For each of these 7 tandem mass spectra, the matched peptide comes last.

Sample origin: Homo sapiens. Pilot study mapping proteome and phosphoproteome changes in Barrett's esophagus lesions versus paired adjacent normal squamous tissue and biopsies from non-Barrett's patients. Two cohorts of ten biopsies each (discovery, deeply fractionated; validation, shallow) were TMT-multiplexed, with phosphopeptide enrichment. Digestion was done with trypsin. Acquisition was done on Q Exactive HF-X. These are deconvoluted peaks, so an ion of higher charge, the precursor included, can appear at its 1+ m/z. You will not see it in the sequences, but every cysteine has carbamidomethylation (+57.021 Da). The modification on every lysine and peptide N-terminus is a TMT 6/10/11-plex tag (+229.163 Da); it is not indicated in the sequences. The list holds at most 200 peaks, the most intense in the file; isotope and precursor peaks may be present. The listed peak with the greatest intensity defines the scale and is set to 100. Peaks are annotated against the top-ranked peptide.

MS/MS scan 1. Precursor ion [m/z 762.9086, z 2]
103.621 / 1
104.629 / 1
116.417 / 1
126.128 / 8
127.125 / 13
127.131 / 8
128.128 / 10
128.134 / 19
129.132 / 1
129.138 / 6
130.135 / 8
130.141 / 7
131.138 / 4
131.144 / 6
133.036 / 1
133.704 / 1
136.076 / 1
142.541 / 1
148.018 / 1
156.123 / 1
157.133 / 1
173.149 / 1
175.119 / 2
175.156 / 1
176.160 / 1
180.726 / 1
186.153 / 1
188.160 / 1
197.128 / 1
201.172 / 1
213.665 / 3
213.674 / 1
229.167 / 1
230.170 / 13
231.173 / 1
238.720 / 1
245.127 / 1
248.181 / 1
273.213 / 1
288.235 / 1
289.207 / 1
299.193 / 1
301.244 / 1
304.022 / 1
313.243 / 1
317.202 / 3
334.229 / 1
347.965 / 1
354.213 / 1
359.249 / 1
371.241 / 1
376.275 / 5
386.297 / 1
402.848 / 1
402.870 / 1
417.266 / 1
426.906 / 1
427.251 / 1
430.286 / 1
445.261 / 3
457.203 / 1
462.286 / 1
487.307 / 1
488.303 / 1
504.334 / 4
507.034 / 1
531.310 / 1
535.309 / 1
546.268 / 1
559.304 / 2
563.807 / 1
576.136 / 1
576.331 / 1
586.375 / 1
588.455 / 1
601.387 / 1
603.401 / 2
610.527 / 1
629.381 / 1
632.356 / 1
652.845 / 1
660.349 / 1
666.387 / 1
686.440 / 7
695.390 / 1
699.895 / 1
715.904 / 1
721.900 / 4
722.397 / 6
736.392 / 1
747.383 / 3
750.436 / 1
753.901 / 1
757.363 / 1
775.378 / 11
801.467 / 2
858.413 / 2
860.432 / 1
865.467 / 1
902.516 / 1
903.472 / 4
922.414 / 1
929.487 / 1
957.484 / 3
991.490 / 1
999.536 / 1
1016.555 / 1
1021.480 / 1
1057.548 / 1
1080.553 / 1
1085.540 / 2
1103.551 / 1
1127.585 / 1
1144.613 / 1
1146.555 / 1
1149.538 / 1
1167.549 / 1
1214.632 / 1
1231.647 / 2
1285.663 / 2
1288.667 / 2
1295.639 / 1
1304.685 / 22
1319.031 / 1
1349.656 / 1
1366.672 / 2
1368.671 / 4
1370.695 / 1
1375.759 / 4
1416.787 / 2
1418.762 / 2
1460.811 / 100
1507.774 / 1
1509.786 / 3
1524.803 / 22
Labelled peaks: 376.28 = y1, 504.33 = y2, 603.40 = y3, 750.44 = y4, 865.47 = y5, 1080.55 = y7, 317.20 = b1, 445.26 = b2, 559.30 = b3, 660.35 = b4, 775.38 = b5, 922.41 = b6, 1021.48 = b7, 1149.54 = b8, 359.25 = y1-NH3, 487.31 = y2-NH3, 586.38 = y3-NH3, 686.44 = y4-CH4SO, 801.47 = y5-CH4SO, 902.52 = y6-CH4SO, 1016.56 = y7-CH4SO, 1144.61 = y8-CH4SO, 427.25 = b2-H2O, 757.36 = b5-H2O, 858.41 = b6-CH4SO, 957.48 = b7-CH4SO, 1085.54 = b8-CH4SO, 289.21 = a1, 417.27 = a2, 531.31 = a3, 632.36 = a4, 747.38 = a5, 753.90 = precursor-H2O++, 1524.80 = precursor, 230.17 = cleaved tag, 126.13 = reporter, 127.13 = reporter, 127.13 = reporter, 128.13 = reporter, 128.13 = reporter, 129.13 = reporter, 129.14 = reporter, 130.14 = reporter, 130.14 = reporter, 131.14 = reporter, 131.14 = reporter, 231.17 = cleaved tag 13C
Best hit: SQNTDM(+15.99)VQK - 0.90
Molecular formula: C57[13C]8H111N15[15N]2O22S; From protein: Clathrin interactor 1 (CLINT1, Q14677); Residues: 459-467; Protein's organism: Homo sapiens; Measured neutral mass: 1523.803 Da

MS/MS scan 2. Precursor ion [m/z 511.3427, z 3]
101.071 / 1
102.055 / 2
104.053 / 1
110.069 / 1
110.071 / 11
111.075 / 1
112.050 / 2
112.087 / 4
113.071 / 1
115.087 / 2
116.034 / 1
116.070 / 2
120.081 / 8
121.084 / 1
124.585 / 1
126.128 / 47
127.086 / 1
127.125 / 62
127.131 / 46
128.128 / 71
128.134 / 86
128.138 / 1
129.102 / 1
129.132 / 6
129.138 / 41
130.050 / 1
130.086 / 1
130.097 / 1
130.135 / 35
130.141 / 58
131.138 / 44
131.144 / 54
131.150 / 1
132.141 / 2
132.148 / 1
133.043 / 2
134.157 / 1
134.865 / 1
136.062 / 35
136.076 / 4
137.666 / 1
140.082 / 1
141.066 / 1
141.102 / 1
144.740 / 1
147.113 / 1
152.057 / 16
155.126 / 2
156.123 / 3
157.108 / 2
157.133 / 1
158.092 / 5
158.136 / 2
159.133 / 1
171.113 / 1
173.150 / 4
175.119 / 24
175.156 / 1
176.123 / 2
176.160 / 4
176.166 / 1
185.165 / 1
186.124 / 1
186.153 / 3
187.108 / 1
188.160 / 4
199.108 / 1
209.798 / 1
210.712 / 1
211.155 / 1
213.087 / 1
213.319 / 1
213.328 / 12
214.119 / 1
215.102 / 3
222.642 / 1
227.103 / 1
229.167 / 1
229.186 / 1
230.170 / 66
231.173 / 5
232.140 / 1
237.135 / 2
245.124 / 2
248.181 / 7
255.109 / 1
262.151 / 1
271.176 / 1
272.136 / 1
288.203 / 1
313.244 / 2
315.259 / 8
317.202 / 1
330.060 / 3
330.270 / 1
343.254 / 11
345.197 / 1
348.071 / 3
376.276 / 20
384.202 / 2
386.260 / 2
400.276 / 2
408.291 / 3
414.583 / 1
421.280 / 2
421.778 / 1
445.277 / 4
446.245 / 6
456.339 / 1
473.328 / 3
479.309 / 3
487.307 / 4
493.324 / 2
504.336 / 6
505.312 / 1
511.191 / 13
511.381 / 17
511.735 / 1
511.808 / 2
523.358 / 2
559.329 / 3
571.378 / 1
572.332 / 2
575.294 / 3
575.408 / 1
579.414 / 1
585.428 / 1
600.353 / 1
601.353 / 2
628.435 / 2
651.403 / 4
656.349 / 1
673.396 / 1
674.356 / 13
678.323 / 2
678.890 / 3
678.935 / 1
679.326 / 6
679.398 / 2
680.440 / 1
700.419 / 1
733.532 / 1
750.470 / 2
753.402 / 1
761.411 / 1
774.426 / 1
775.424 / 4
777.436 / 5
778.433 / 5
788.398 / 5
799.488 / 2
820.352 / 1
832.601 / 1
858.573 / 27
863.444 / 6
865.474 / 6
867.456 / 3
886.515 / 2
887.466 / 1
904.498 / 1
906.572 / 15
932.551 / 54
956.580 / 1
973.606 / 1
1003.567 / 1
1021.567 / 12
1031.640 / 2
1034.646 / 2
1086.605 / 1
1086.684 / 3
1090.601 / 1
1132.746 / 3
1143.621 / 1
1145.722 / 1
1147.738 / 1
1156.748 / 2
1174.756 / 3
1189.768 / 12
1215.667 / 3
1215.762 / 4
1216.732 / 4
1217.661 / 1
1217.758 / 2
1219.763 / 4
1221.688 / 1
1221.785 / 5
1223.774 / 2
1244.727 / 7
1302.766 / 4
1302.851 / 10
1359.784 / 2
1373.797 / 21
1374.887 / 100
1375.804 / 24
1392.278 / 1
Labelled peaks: 376.28 = y1, 733.53 = y2, 832.60 = y3, 523.36 = y6++, 1132.75 = y7, 1189.77 = y8, 343.25 = b1, 400.28 = b2, 487.31 = b3, 601.35 = b5, 700.42 = b6, 799.49 = b7, 1156.75 = b8, 408.29 = y3-NH3++, 315.26 = a1, 230.17 = cleaved tag, 126.13 = reporter, 127.13 = reporter, 127.13 = reporter, 128.13 = reporter, 128.13 = reporter, 128.14 = reporter, 129.13 = reporter, 129.14 = reporter, 130.14 = reporter, 130.14 = reporter, 131.14 = reporter, 131.14 = reporter, 131.15 = reporter, 132.14 = reporter 13C, 132.15 = reporter 13C, 231.17 = cleaved tag 13C
Best hit: LGSGGVVKK - 0.90
Molecular formula: C61[13C]12H129N14[15N]3O17; From protein: Deubiquitinating protein VCPIP1 (VCPIP1, Q96JH7); Residues: 1006-1014; Protein's organism: Homo sapiens; Measured neutral mass: 1531.006 Da

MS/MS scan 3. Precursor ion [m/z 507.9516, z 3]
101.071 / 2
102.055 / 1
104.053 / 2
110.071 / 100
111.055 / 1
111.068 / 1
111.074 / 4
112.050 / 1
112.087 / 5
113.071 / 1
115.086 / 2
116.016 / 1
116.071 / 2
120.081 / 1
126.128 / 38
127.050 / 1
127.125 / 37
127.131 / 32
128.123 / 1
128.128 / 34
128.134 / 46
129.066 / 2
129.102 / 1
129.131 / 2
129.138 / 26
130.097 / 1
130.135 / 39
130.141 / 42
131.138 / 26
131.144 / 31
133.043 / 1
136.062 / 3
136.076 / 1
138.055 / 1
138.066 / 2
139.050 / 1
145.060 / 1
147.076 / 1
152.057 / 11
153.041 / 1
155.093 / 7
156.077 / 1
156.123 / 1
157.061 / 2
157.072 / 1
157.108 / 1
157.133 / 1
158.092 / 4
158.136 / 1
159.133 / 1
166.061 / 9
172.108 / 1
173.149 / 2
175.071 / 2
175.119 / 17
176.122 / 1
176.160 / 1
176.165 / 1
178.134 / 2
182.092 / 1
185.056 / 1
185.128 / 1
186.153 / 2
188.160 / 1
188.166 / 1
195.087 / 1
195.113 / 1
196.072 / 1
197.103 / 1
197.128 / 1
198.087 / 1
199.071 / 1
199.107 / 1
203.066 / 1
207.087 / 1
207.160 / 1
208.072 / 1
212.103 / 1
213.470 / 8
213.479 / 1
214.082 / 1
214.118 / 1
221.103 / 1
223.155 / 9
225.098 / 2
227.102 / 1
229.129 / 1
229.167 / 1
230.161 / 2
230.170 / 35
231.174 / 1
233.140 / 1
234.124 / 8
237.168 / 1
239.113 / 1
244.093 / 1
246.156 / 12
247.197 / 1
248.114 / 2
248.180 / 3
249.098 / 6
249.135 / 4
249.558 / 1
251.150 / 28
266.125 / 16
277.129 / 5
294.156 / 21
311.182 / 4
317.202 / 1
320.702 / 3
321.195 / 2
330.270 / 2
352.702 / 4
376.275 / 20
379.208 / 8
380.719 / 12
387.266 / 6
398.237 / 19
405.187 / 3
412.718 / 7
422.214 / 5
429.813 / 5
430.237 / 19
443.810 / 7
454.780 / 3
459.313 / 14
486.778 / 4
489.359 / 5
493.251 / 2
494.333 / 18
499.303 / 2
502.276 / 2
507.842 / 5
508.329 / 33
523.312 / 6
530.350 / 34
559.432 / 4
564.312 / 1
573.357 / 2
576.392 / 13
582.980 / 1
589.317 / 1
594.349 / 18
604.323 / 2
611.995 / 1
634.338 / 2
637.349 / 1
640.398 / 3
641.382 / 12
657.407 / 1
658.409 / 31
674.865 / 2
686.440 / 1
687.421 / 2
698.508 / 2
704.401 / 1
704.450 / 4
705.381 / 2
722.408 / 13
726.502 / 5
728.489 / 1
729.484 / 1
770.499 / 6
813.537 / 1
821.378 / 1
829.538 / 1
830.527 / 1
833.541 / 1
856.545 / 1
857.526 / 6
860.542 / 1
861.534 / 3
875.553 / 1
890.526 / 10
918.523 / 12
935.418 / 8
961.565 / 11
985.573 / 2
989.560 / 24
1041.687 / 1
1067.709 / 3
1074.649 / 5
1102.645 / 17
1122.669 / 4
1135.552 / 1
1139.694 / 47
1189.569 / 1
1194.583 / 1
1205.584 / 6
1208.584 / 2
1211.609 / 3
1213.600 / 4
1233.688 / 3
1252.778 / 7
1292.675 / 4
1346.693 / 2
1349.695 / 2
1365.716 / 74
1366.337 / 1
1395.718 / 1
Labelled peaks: 175.12 = y1, 604.32 = y5, 821.38 = y7, 935.42 = y9, 918.52 = b5, 989.56 = b6, 1102.65 = b7, 1233.69 = b8, 157.11 = y1-H2O, 158.09 = y1-NH3, 294.16 = y5-NH3++, 559.43 = a1, 890.53 = a5, 961.57 = a6, 1074.65 = a7, 502.28 = precursor-NH3+++, 104.05 = immonium M, 112.09 = immonium R-NH3, 133.04 = immonium C(cam), 230.17 = cleaved tag, 126.13 = reporter, 127.13 = reporter, 127.13 = reporter, 128.12 = reporter, 128.13 = reporter, 128.13 = reporter, 129.13 = reporter, 129.14 = reporter, 130.14 = reporter, 130.14 = reporter, 131.14 = reporter, 131.14 = reporter, 176.12 = y1 13C, 231.17 = cleaved tag 13C
Best hit: KGGGCALMNR - 0.90
Molecular formula: C57[13C]8H114N18[15N]2O17S2; From protein: tRNA-dihydrouridine(47) synthase [NAD(P)(+)]-like (DUS3L, Q96G46); Residues: 404-413; Protein's organism: Homo sapiens; Measured neutral mass: 1520.833 Da

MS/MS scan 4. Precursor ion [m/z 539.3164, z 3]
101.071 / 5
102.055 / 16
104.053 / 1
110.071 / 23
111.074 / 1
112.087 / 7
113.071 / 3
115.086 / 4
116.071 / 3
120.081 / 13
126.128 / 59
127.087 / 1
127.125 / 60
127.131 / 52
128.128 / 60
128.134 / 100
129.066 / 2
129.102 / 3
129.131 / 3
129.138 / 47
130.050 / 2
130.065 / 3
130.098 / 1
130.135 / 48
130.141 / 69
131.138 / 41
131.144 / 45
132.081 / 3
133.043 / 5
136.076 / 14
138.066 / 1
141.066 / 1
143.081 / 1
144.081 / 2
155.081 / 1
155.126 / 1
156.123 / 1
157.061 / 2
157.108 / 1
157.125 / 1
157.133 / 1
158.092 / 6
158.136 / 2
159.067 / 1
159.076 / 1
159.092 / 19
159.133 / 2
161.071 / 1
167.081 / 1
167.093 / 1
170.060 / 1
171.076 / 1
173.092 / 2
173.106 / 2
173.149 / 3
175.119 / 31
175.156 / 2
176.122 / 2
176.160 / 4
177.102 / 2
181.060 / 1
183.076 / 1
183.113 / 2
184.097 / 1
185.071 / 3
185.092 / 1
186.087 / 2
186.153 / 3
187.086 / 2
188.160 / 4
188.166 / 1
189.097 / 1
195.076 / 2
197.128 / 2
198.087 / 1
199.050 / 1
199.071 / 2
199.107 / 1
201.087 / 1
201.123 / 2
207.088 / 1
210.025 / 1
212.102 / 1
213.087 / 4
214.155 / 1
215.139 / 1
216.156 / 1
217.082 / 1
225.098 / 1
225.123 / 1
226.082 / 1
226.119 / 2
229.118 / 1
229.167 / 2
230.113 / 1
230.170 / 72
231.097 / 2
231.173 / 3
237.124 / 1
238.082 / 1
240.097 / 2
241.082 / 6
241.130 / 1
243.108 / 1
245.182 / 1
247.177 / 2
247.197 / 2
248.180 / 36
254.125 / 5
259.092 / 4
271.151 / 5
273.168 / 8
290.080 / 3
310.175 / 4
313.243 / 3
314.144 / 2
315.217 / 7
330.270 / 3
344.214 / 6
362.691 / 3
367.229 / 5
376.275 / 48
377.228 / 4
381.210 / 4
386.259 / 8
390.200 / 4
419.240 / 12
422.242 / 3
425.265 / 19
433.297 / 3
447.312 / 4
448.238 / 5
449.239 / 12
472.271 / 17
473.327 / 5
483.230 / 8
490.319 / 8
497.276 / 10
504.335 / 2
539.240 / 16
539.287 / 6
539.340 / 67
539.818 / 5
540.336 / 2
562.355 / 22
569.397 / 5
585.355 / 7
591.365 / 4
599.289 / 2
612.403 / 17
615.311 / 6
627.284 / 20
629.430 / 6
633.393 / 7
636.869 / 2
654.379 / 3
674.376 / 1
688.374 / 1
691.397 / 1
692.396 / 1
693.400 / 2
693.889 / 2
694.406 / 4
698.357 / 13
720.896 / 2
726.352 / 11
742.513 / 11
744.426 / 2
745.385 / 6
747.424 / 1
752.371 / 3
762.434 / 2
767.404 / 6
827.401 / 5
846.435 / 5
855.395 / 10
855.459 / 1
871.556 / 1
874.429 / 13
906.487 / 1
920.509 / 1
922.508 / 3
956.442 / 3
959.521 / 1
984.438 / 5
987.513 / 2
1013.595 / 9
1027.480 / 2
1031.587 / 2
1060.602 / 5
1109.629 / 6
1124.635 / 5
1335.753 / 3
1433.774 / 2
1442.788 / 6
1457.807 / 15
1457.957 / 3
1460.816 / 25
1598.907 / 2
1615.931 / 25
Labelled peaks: 175.12 = y1, 629.43 = y3, 315.22 = y3++, 742.51 = y4, 871.56 = y5, 1031.59 = y6, 636.87 = y8++, 344.21 = b1, 472.27 = b2, 585.36 = b3, 745.39 = b4, 874.43 = b5, 987.51 = b6, 157.11 = y1-H2O, 158.09 = y1-NH3, 612.40 = y3-NH3, 846.44 = a5, 959.52 = a6, 1615.93 = precursor, 101.07 = immonium Q, 102.06 = immonium E, 112.09 = immonium R-NH3, 133.04 = immonium C(cam), 230.17 = cleaved tag, 126.13 = reporter, 127.13 = reporter, 127.13 = reporter, 128.13 = reporter, 128.13 = reporter, 129.13 = reporter, 129.14 = reporter, 130.14 = reporter, 130.14 = reporter, 131.14 = reporter, 131.14 = reporter, 176.12 = y1 13C, 231.17 = cleaved tag 13C
Best hit: NQLCEIPKR - 0.99
Molecular formula: C64[13C]8H124N18[15N]2O19S; From protein: Leucine-rich repeat-containing protein 40 (LRRC40, Q9H9A6); Residues: 435-443; Protein's organism: Homo sapiens; Measured neutral mass: 1614.927 Da

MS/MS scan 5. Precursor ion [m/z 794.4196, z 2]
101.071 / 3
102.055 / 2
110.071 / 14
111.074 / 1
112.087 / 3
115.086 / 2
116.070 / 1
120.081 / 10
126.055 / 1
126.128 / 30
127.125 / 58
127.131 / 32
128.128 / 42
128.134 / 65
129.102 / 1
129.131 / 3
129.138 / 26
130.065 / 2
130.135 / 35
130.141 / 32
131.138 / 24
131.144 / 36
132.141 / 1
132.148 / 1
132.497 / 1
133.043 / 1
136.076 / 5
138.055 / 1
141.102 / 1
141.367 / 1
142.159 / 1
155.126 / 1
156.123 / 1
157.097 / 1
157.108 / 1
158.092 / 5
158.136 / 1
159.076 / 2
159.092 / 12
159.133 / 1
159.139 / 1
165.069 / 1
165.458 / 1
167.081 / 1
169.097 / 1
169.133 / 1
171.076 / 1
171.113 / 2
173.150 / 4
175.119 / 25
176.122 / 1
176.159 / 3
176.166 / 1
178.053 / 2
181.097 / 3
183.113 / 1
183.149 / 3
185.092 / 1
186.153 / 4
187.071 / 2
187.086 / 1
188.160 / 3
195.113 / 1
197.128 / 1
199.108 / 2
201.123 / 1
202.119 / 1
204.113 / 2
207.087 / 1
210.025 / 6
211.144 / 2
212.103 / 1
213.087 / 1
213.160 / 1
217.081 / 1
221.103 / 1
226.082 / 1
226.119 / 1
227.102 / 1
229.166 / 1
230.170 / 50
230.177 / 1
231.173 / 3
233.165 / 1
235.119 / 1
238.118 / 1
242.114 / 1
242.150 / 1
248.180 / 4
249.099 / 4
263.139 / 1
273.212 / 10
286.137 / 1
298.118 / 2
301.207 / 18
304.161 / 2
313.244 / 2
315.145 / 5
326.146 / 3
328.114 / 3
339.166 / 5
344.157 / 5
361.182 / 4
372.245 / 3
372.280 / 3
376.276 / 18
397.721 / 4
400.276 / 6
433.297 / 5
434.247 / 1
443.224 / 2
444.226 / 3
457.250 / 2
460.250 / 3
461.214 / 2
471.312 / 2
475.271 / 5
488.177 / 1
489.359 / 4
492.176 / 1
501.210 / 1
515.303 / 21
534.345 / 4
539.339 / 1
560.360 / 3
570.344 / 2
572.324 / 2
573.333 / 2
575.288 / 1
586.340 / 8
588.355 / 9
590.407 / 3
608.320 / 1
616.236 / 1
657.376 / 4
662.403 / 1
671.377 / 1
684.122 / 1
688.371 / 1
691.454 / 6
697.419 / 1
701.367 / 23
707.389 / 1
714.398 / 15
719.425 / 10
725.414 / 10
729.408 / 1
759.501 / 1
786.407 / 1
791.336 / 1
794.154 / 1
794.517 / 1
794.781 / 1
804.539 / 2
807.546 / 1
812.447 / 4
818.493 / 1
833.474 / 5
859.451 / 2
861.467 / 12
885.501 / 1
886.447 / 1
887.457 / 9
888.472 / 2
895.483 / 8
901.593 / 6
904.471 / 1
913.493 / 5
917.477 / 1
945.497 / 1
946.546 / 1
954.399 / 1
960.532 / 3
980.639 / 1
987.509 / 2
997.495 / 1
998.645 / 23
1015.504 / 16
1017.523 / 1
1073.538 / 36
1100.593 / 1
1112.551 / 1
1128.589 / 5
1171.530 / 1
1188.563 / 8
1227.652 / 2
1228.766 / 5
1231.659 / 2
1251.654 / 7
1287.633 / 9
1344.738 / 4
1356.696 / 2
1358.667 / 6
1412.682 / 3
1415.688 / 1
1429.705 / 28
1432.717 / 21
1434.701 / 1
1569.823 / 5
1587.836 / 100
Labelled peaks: 175.12 = y1, 304.16 = y2, 361.18 = y3, 460.25 = y4, 573.33 = y5, 1073.54 = y9, 1188.56 = y10, 1287.63 = y11, 301.21 = b1, 400.28 = b2, 515.30 = b3, 572.32 = b4, 701.37 = b5, 1015.50 = b7, 1128.59 = b8, 1227.65 = b9, 157.11 = y1-H2O, 158.09 = y1-NH3, 344.16 = y3-NH3, 443.22 = y4-NH3, 1171.53 = y10-NH3, 997.50 = b7-H2O, 273.21 = a1, 372.28 = a2, 987.51 = a7, 1100.59 = a8, 1587.84 = precursor, 286.14 = internal VGE, 488.18 = internal DGEW, 501.21 = internal GEWQ, 101.07 = immonium Q, 102.06 = immonium E, 112.09 = immonium R-NH3, 159.09 = immonium W, 230.17 = cleaved tag, 126.13 = reporter, 127.13 = reporter, 127.13 = reporter, 128.13 = reporter, 128.13 = reporter, 129.13 = reporter, 129.14 = reporter, 130.14 = reporter, 130.14 = reporter, 131.14 = reporter, 131.14 = reporter, 132.14 = reporter 13C, 132.15 = reporter 13C, 176.12 = y1 13C, 231.17 = cleaved tag 13C
Best hit: AVDGEWQIVGER - 0.99
Molecular formula: C67[13C]4H111N18[15N]O22; From protein: Immunoglobulin superfamily member 3 (IGSF3, O75054); Residues: 519-530; Protein's organism: Homo sapiens; Measured neutral mass: 1586.825 Da

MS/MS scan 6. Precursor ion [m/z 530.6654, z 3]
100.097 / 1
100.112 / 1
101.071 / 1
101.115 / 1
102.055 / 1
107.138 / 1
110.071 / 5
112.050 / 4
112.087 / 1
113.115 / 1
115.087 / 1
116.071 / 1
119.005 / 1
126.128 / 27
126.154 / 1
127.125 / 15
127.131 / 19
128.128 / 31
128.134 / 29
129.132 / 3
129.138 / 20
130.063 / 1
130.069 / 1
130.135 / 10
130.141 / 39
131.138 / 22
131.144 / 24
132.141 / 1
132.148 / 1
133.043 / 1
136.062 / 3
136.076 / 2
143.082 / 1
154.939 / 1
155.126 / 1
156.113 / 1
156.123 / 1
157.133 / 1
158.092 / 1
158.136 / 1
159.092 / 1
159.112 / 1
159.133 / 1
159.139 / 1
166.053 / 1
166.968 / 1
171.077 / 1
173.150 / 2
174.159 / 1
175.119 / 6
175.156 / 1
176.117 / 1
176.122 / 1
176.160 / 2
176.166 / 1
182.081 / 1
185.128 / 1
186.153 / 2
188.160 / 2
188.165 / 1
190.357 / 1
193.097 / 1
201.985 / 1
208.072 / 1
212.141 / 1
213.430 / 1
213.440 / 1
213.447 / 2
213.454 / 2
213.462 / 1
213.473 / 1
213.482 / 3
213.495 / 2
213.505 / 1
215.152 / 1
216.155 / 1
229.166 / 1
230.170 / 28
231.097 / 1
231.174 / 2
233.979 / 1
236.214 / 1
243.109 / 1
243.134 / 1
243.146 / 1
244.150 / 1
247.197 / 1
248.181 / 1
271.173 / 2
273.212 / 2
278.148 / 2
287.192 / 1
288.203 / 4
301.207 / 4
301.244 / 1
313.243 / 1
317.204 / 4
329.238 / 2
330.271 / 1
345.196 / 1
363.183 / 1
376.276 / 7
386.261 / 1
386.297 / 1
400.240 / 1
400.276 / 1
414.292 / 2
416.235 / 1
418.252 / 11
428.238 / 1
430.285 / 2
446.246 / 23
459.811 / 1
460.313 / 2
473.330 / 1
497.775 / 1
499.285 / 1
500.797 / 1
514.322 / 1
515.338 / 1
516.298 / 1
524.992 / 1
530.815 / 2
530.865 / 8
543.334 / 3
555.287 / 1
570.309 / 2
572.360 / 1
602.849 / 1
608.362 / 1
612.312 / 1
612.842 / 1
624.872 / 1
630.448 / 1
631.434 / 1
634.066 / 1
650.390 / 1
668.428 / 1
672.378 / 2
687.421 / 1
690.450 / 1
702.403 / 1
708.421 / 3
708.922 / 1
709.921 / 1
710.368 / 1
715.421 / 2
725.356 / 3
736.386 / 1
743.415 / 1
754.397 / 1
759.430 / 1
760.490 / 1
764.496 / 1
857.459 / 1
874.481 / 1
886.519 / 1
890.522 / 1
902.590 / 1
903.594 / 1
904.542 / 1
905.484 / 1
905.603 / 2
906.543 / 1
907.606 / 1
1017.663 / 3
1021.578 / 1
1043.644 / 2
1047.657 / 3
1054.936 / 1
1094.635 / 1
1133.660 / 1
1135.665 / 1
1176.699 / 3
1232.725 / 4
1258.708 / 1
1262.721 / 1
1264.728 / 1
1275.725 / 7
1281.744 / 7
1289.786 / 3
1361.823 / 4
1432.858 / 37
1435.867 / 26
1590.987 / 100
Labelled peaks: 376.28 = y1, 459.81 = y4++, 1047.66 = y5, 1176.70 = y6, 1289.79 = y7, 301.21 = b1, 414.29 = b2, 543.33 = b3, 672.38 = b4, 743.42 = b5, 857.46 = b6, 273.21 = a1, 386.30 = a2, 515.34 = a3, 715.42 = a5, 524.99 = precursor-NH3+++, 102.06 = immonium E, 230.17 = cleaved tag, 126.13 = reporter, 127.13 = reporter, 127.13 = reporter, 128.13 = reporter, 128.13 = reporter, 129.13 = reporter, 129.14 = reporter, 130.14 = reporter, 130.14 = reporter, 131.14 = reporter, 131.14 = reporter, 132.14 = reporter 13C, 132.15 = reporter 13C, 231.17 = cleaved tag 13C
Best hit: AIEEANKK - 0.90
Molecular formula: C62[13C]12H127N14[15N]3O20; From protein: Myocardial zonula adherens protein (MYZAP, P0CAP1); Residues: 277-284; Protein's organism: Homo sapiens; Measured neutral mass: 1588.974 Da

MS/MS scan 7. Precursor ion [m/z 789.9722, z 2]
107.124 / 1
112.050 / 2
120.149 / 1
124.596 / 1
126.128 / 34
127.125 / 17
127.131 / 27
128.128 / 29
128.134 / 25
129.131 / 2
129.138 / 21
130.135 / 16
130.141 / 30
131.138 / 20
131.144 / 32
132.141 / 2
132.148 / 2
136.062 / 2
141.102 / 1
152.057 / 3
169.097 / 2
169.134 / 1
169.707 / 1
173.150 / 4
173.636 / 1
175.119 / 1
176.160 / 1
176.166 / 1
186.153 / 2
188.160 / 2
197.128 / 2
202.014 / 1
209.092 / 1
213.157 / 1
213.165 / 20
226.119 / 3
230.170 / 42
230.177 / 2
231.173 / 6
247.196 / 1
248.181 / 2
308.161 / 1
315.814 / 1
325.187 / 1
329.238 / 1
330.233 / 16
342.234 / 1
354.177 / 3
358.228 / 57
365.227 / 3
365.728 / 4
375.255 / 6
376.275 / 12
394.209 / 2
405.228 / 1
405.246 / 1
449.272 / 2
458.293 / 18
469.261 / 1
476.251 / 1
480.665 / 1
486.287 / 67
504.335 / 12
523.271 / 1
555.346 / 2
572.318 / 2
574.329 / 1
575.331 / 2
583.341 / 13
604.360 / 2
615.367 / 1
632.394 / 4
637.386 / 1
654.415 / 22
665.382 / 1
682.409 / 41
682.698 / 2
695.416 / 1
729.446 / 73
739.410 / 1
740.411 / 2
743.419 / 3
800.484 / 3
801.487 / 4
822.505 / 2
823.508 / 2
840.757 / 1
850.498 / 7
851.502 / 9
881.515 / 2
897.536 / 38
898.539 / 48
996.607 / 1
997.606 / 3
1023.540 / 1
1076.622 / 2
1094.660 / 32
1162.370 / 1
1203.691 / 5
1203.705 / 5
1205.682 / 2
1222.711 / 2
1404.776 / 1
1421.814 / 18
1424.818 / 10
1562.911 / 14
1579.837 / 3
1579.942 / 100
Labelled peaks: 376.28 = y1, 504.34 = y2, 632.39 = y3, 729.45 = y4, 800.48 = y5, 897.54 = y6, 449.27 = y6++, 996.61 = y7, 358.23 = b1, 486.29 = b2, 583.34 = b3, 682.41 = b4, 850.50 = b6, 615.37 = y3-NH3, 1076.62 = y8-NH3, 469.26 = b2-NH3, 665.38 = b4-NH3, 330.23 = a1, 458.29 = a2, 555.35 = a3, 654.42 = a4, 822.51 = a6, 141.10 = internal PA-CO, 169.10 = internal PA, 169.13 = internal PV-CO, 197.13 = internal PV, 226.12 = internal QP, 325.19 = internal QPV, 354.18 = internal PQQ, 394.21 = internal PAPQ, 230.17 = cleaved tag, 126.13 = reporter, 127.13 = reporter, 127.13 = reporter, 128.13 = reporter, 128.13 = reporter, 129.13 = reporter, 129.14 = reporter, 130.14 = reporter, 130.14 = reporter, 131.14 = reporter, 131.14 = reporter, 132.14 = reporter 13C, 132.15 = reporter 13C, 231.17 = cleaved tag 13C, 823.51 = a6 13C
Best hit: QQPVPAPQQK - 0.99
Molecular formula: C65[13C]8H121N17[15N]2O19; From protein: Transforming acidic coiled-coil-containing protein 2 (TACC2, O95359); Residues: 1090-1099; Protein's organism: Homo sapiens; Measured neutral mass: 1577.930 Da